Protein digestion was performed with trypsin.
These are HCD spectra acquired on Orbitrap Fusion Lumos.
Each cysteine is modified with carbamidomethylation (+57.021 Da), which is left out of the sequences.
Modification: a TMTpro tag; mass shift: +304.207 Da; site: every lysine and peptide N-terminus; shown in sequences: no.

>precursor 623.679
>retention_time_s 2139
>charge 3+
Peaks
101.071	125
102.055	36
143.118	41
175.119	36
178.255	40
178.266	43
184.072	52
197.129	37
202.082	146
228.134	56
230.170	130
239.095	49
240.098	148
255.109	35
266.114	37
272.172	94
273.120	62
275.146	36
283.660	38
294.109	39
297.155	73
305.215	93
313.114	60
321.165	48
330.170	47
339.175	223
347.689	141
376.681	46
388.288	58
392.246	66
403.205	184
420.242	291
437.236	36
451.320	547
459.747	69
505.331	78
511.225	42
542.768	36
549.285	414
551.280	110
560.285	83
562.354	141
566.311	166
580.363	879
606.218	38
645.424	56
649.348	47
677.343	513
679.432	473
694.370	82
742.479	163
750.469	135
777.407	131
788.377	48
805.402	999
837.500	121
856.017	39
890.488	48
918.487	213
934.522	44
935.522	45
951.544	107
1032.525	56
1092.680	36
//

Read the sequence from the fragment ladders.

Charge 3+ and m/z 623.679 put the neutral mass of the precursor at 1868.015 Da.

Here is the y series, read from the C-terminus and starting from water plus a proton (19.018):
y1 451.320: +432.302 = K(+304.21)
y2 580.363: +129.043 = E
y3 679.432: +99.069 = V
y4 750.469: +71.037 = A
y5 837.500: +87.031 = S
y6 951.544: +114.044 = N
Difference between MH+ and the last y ion: 917.48 = a gap that this step does not resolve

We read the b series from the N-terminus, starting from a proton (1.007):
b1 420.242: +419.235 = D with the terminal +304.21
b2 549.285: +129.043 = E
b3 677.343: +128.058 = Q
b4 805.402: +128.059 = Q
b5 918.487: +113.085 = L/I
b6 1032.525: +114.038 = N

The matched peptide reads DEQQINSAVEK and has a calculated mass of 1868.014 Da. Caveat: nothing in these steps tells L from I.

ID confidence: high
Annotation: 101.071: imm(Q) | 102.055: imm(E) | 184.072: NS-18 internal | 202.082: NS internal | 228.134: IN internal | 255.109: NSA-18 internal | 273.120: NSA internal | 305.215: intact tag | 392.246: a_1 | 420.242: b_1 | 451.320: y_1 | 549.285: b_2 | 562.354: y_2-18 | 580.363: y_2 | 649.348: a_3 | 677.343: b_3 | 679.432: y_3 | 750.469: y_4 | 777.407: a_4 | 788.377: b_4-17 | 805.402: b_4 | 837.500: y_5 | 890.488: a_5 | 918.487: b_5 | 934.522: y_6-17 | 935.522: y_6-17 iso1 | 951.544: y_6 | 1032.525: b_6